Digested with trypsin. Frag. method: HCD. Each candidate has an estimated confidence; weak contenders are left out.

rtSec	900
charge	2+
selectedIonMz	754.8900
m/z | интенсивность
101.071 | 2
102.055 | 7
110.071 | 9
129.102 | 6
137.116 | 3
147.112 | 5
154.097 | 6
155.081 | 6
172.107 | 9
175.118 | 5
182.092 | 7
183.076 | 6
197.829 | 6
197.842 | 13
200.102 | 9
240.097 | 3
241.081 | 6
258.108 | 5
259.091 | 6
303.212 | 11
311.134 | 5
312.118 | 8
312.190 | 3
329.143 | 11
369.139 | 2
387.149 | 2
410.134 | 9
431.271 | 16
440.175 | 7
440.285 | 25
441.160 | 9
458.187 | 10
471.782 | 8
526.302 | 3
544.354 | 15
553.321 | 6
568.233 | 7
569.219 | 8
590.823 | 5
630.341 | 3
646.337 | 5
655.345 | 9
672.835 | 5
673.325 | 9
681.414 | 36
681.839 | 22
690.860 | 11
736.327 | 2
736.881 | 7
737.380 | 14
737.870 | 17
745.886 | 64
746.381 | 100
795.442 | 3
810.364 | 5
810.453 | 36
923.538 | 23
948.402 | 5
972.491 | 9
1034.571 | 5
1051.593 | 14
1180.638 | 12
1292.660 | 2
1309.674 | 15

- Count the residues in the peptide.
  It contains 12 residues.

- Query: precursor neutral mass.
  1507.765 Da = 2 × (m/z − 1.00728).

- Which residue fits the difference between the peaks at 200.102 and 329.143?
  The residue matching the gap of 129.041 is glutamate (E), residue mass 129.043.

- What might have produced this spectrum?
  QAEEQIEHLQRK [confident, 99%]

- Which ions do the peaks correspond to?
  a1 at 101.071; imm. E at 102.055; imm. H at 110.071; y1-H2O at 129.102; y1 at 147.112; a2 at 172.107; b2-H2O at 182.092; b2-NH3 at 183.076; b2 at 200.102; EQ-H2O internal at 240.097; EE-H2O internal at 241.081; EQ internal at 258.108; EE internal at 259.091; y2 at 303.212; b3-H2O at 311.134; b3-NH3 at 312.118; b3 at 329.143; EEQ-H2O internal at 369.139; EEQ internal at 387.149; y3 at 431.271; b4-H2O at 440.175; b4-NH3 at 441.160; b4 at 458.187; y8^2+ at 526.302; y4 at 544.354; b5-H2O at 568.233; b5-NH3 at 569.219; y9^2+ at 590.823; y10-H2O^2+ at 646.337; y10^2+ at 655.345; b11-H2O^2+ at 672.835; b11-NH3^2+ at 673.325; y5 at 681.414; b11^2+ at 681.839; y11^2+ at 690.860; precursor-H2O^2+ at 745.886; precursor-NH3^2+ at 746.381; b7-H2O at 810.364; y6 at 810.453; y7 at 923.538; b8-NH3 at 948.402; y8-NH3 at 1034.571; y8 at 1051.593; y9 at 1180.638; y10-NH3 at 1292.660; y10 at 1309.674

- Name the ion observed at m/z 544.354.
  m/z 544.354, ion y4, the last 4 residues (LQRK), charge 1+.

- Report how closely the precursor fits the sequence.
  Using the theoretical m/z of 754.8944, one obtains an error of -5.9 ppm.

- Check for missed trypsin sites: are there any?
  1, located after R11.